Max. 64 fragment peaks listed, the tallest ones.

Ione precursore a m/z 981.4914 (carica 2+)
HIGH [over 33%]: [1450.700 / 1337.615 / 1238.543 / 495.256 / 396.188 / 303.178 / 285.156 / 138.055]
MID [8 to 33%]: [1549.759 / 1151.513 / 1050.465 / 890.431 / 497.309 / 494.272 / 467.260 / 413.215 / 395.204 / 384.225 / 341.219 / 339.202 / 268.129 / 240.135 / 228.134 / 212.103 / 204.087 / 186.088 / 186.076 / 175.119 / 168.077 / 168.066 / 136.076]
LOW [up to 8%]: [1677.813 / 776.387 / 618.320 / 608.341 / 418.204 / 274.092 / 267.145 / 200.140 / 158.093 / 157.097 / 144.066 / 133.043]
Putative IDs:
* QGVQVLVSTC[Carbamidomethyl]NASSLDGAR	0.99
Modifications: carbamidomethylation on C10
Chemical formula: C79H136N26O30S
Calculated mass: 1960.9636 Da
Mass error: +2.3 ppm
Share of listed intensity explained: 78%
Bonds covered: 14 of 18
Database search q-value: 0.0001
Protein's organism: Equus caballus
Observed mass: 1960.968 Da
Order not fixed by the main ion series: Q1-G2, A12-S13, S14-L15, G17-A18
Marked peaks: {"133.043": "immonium C(cam)", "157.097": "GV internal", "158.093": "a_2", "168.077": "b_2-H2O", "175.119": "y_1", "186.088": "b_2", "200.140": "VQ-CO internal", "228.134": "VQ internal", "267.145": "b_3-H2O", "268.129": "b_3-NH3", "285.156": "b_3", "303.178": "y_3", "341.219": "QVL internal", "384.225": "GVQV internal", "395.204": "b_4-H2O", "396.188": "b_4-NH3", "413.215": "b_4", "418.204": "y_4", "494.272": "b_5-H2O", "495.256": "b_5-NH3", "608.341": "b_6-NH3", "618.320": "y_6", "776.387": "y_8", "890.431": "y_9", "1050.465": "y_10", "1151.513": "y_11", "1238.543": "y_12", "1337.615": "y_13", "1450.700": "y_14", "1549.759": "y_15", "1677.813": "y_16"}

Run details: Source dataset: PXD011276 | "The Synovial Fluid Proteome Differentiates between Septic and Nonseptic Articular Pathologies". Sample: Equus caballus. The protease here was trypsin. Instrument for these spectra: Q Exactive.